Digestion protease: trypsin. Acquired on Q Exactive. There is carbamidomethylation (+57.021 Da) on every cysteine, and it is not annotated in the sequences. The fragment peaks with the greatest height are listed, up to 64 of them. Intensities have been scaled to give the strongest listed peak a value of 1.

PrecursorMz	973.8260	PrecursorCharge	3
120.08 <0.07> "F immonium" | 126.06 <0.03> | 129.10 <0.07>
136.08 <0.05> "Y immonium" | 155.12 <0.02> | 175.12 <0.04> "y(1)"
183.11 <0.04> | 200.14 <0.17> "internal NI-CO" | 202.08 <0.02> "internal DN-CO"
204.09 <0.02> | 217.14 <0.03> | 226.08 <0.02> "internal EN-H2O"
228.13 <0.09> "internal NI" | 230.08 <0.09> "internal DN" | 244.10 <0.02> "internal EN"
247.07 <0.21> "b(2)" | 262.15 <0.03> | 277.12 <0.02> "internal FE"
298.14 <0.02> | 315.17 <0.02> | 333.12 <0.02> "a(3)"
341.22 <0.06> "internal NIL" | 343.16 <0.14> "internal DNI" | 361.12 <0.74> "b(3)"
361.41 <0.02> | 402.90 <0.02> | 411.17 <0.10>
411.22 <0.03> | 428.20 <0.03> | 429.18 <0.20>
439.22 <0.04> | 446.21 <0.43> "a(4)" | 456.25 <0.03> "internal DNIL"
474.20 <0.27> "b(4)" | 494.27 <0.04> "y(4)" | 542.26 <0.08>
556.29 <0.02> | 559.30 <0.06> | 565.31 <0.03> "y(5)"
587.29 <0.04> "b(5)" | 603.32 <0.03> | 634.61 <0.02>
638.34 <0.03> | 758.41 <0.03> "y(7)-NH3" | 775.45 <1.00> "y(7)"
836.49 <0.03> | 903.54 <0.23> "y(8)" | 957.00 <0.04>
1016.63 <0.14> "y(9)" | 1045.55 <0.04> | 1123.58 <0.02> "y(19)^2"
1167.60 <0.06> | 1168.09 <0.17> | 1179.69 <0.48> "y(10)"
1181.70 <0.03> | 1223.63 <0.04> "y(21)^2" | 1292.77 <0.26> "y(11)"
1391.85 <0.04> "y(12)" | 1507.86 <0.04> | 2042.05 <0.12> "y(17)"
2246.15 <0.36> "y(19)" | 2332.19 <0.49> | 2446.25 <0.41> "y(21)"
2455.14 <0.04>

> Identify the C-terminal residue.
Arginine, i.e. R.

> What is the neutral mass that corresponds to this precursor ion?
By the relation M = (m/z − 1.00728) × 3, M is 2918.456 Da.

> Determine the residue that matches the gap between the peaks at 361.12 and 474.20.
The gap comes to 113.08. The residue that fits is leucine or isoleucine (L/I), residue mass 113.08.

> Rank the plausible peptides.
{"MDNILSGFENEYDVIYLKPLAGVYR": "99%"}

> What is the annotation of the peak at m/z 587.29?
You are looking at b(5) at m/z 587.29, which corresponds to the first 5 residues (MDNIL), charge 1+.

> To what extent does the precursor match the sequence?
The theoretical m/z is 973.8248, which gives an error of +1.3 ppm.